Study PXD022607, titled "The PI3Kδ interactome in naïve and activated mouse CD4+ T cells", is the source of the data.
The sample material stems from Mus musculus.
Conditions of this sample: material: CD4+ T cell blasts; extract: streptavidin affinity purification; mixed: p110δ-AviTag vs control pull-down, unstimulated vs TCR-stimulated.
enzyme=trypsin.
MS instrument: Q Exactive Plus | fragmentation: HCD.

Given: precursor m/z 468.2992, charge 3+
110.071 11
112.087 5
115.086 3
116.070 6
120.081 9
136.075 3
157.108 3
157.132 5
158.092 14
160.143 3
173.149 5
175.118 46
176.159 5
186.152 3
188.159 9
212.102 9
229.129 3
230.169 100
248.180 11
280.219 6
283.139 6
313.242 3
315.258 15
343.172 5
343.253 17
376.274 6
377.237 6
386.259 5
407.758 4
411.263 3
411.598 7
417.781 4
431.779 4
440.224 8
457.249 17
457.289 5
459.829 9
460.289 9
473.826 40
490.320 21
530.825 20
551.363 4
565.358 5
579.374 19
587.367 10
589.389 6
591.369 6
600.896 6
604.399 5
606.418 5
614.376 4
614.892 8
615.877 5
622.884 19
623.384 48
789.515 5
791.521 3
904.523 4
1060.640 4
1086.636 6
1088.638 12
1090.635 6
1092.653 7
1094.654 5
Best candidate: (tmt)-IFVK(tmt)PNAR (confidence 0.99)
PTMs: a TMT 6/10/11-plex tag on the N-terminus and a TMT 6/10/11-plex tag on K4
Molecular formula: C60[13C]8H113N15[15N]2O14
Monoisotopic mass: 1401.8862 Da
Error: -7.4 ppm
Bonds covered: 6 of 7
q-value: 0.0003
From protein: Exosome complex component 10 (Exosc10, P56960)
Residues: 202-209
Organism: Mus musculus
Measured neutral mass: 1401.876 Da
Residues the ladder does not order: P5-N6
Peak labels:
110.071 11 ?
112.087 5 immonium R-NH3
115.086 3 ?
116.070 6 ?
120.081 9 immonium F
136.075 3 ?
157.108 3 y1-H2O
157.132 5 ?
158.092 14 y1-NH3
160.143 3 ?
173.149 5 ?
175.118 46 y1
176.159 5 ?
186.152 3 ?
188.159 9 ?
212.102 9 ?
229.129 3 y4++
230.169 100 whole tag
248.180 11 ?
280.219 6 ?
283.139 6 PNA internal
313.242 3 ?
315.258 15 a1
343.172 5 y3-NH3
343.253 17 b1
376.274 6 ?
377.237 6 ?
386.259 5 ?
407.758 4 y5++
411.263 3 ?
411.598 7 ?
417.781 4 ?
431.779 4 ?
440.224 8 y4-NH3
457.249 17 y4
457.289 5 y6++
459.829 9 ?
460.289 9 ?
473.826 40 b4++
490.320 21 b2
530.825 20 y7++
551.363 4 ?
565.358 5 ?
579.374 19 b6++
587.367 10 ?
589.389 6 b3
591.369 6 ?
600.896 6 ?
604.399 5 FVK(tmt) internal
606.418 5 ?
614.376 4 ?
614.892 8 b7++
615.877 5 ?
622.884 19 ?
623.384 48 ?
789.515 5 ?
791.521 3 ?
904.523 4 ?
1060.640 4 y7
1086.636 6 ?
1088.638 12 ?
1090.635 6 ?
1092.653 7 ?
1094.654 5 ?